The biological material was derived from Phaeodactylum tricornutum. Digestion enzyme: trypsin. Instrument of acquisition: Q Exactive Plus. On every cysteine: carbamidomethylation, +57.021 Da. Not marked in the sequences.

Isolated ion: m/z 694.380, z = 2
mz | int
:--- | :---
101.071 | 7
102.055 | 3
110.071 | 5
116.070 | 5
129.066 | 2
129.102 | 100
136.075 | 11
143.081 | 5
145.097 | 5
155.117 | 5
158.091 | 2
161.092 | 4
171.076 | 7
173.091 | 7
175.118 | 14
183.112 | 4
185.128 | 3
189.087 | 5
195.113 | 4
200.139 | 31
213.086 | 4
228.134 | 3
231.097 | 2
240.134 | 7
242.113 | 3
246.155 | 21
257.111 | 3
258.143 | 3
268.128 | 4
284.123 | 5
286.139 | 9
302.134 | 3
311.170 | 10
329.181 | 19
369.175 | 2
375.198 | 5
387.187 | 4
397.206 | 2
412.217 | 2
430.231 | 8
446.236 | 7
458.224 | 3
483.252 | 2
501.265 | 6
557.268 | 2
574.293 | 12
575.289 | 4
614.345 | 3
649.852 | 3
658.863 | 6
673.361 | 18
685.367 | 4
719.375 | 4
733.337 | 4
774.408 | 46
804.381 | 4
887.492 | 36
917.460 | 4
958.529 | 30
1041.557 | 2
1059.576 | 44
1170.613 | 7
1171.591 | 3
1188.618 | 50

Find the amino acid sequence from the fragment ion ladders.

Neutral mass 1386.745 Da (precursor m/z 694.380, 2+).

The y ladder begins at 19.018 (water plus a proton) and is read from the C-terminus:
y1 175.118: +156.100 = R
y2 246.155: +71.037 = A
y3 375.198: +129.043 = E
y4 446.236: +71.038 = A
y5 574.293: +128.057 = Q
y6 673.361: +99.068 = V
y7 774.408: +101.047 = T
y8 887.492: +113.084 = L/I
y9 958.529: +71.037 = A
y10 1059.576: +101.047 = T
y11 1188.618: +129.042 = E
Whole peptide (MH+) minus the last y ion: 199.13 = perhaps A + K (order unknown)

b ions read from the N-terminal end; the starting point is a proton (1.007):
b2 200.139: +199.132 = perhaps A + K (order unknown)
b3 329.181: +129.042 = E
b4 430.231: +101.050 = T
b5 501.265: +71.034 = A
b6 614.345: +113.080 = L/I

From these steps alone: <199.132>ETALTVQAEAR. Each L may be isoleucine.

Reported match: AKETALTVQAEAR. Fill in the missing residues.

AK accounts for the 199.132 gap (calc. 199.132).
The whole peptide comes to 1386.747 Da, against 1386.745 measured.

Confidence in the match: near certain, 99%
Fragment ions:
101.071  imm(Q)
102.055  imm(E)
145.097  int(TA-CO)
158.091  y1-NH3
173.091  int(TA)
175.118  y1
183.112  b2-NH3
185.128  int(AL)
200.139  b2
213.086  int(ET-H2O)
228.134  int(VQ)
231.097  int(ET)
240.134  int(KE-H2O)
246.155  y2
258.143  int(KE)
284.123  int(ETA-H2O)
302.134  int(ETA)
311.170  b3-H2O
329.181  b3
375.198  y3
412.217  b4-H2O
430.231  b4
446.236  y4
483.252  b5-H2O
501.265  b5
557.268  y5-NH3
574.293  y5
614.345  b6
649.852  y12-H2O 2+
658.863  y12 2+
673.361  y6
685.367  p-H2O 2+
774.408  y7
887.492  y8
958.529  y9
1041.557  y10-H2O
1059.576  y10
1170.613  y11-H2O
1171.591  y11-NH3
1188.618  y11